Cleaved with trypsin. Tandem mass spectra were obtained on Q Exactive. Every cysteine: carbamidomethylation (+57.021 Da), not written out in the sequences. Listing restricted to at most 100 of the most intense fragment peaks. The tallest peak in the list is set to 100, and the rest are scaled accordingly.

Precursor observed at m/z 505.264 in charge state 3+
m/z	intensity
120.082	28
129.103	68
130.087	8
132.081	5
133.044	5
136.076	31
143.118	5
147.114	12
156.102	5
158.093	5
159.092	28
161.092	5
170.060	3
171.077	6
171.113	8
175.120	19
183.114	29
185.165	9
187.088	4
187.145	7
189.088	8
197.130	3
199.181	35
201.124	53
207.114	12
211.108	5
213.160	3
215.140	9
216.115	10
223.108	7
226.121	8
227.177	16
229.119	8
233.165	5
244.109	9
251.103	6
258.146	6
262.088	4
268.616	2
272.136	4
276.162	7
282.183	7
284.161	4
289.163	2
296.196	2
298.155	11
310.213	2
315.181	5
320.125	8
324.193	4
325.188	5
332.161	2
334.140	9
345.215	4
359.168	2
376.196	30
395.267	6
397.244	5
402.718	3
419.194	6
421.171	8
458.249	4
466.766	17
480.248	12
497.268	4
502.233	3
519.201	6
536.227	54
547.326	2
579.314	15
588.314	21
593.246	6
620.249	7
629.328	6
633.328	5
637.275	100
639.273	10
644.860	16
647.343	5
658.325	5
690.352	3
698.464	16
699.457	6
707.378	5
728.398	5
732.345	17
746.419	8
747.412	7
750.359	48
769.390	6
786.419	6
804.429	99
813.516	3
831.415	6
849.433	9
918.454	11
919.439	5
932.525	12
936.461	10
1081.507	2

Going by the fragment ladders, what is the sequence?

With a charge of 3+, the precursor at m/z 505.264 amounts to 1512.770 Da as a neutral molecule.

y ladder, read from the C-terminal end, beginning with water plus a proton (19.018):
y1 175.120: +156.102 = R
y2 289.163: +114.043 = N
y3 376.196: +87.033 = S
y4 536.227: +160.031 = C(+57.02)
y5 637.275: +101.048 = T
y6 750.359: +113.084 = L/I
y7 849.433: +99.074 = V
y8 936.461: +87.028 = S
Difference between MH+ and the last y ion: 577.32 = a gap, not read here

Partial sequence: [577.32 Da]SVLTCSNR. L stands for leucine or isoleucine, which have the same mass.

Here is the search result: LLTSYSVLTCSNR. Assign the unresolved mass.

577.32: LLTSY, 577.311 by calculation
Total: 1512.761 Da calculated, 1512.770 Da from the precursor.

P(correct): 99%
Peaks accounted for:
m/z 133.044: imm C(cam)
m/z 136.076: imm Y
m/z 158.093: y(1)-17
m/z 175.120: y(1)
m/z 199.181: a(2)
m/z 227.177: b(2)
m/z 268.616: y(4)(2+)
m/z 272.136: y(2)-17
m/z 289.163: y(2)
m/z 310.213: b(3)-18
m/z 359.168: y(3)-17
m/z 376.196: y(3)
m/z 397.244: b(4)-18
m/z 519.201: y(4)-17
m/z 536.227: y(4)
m/z 620.249: y(5)-17
m/z 637.275: y(5)
m/z 647.343: b(6)-18
m/z 732.345: y(6)-18
m/z 746.419: b(7)-18
m/z 750.359: y(6)
m/z 831.415: y(7)-18
m/z 849.433: y(7)
m/z 918.454: y(8)-18
m/z 919.439: y(8)-17
m/z 936.461: y(8)
m/z 1081.507: y(9)-18